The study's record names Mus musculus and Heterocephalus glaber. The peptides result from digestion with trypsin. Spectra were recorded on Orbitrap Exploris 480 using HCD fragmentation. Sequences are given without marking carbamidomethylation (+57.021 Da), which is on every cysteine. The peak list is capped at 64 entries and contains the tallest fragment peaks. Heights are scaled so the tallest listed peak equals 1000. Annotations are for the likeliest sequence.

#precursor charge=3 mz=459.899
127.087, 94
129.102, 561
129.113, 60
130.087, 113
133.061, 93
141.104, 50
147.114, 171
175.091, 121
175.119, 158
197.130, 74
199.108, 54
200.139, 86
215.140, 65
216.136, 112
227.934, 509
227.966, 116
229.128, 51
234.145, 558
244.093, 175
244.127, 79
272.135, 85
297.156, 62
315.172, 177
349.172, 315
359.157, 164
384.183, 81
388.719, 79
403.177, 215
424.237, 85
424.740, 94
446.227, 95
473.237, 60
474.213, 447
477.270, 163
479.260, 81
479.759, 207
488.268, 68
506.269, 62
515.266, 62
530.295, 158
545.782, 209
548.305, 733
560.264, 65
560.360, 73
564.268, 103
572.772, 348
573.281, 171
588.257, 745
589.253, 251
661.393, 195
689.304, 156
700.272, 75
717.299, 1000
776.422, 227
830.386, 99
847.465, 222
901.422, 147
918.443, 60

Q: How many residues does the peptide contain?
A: 12 residues long.

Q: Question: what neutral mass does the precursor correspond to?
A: 1376.675 Da; that is (m/z − 1.00728) times 3.

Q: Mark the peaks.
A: 147.114: y(1) +K, 234.145: y(2) +S, 349.172: y(3) +D, 175.091: y(3)²⁺, 477.270: y(4) +K, 548.305: y(5) +A, 661.393: y(6) +I, 488.268: y(9)²⁺ +ANE, 272.135: b(2) +RD, 403.177: b(3) +M, 474.213: b(4) +A, 588.257: b(5) +N, 717.299: b(6) +E, 359.157: b(6)²⁺, 830.386: b(7) +I, 901.422: b(8) +A, 515.266: b(9)²⁺ +K, 572.772: b(10)²⁺ +D, 129.102: y(1)-H2O, 130.087: y(1)-NH3, 216.136: y(2)-H2O, 530.295: y(5)-H2O, 479.260: y(9)-H2O²⁺, 700.272: b(6)-NH3, 564.268: b(10)-NH3²⁺, 129.113: a(1), 560.264: a(5), 689.304: a(6), 200.139: internal-AK, 244.093: internal-NE

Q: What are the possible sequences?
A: RDMANEIAKDSK
Posterior probability: 99%

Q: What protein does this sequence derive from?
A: BTB/POZ domain-containing protein KCTD16 (Kctd16, A0AAX6THF2, Heterocephalus glaber), residues 59 to 70.

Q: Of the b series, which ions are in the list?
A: b2, b3, b4, b5, b6, b7, b8, b9 and b10.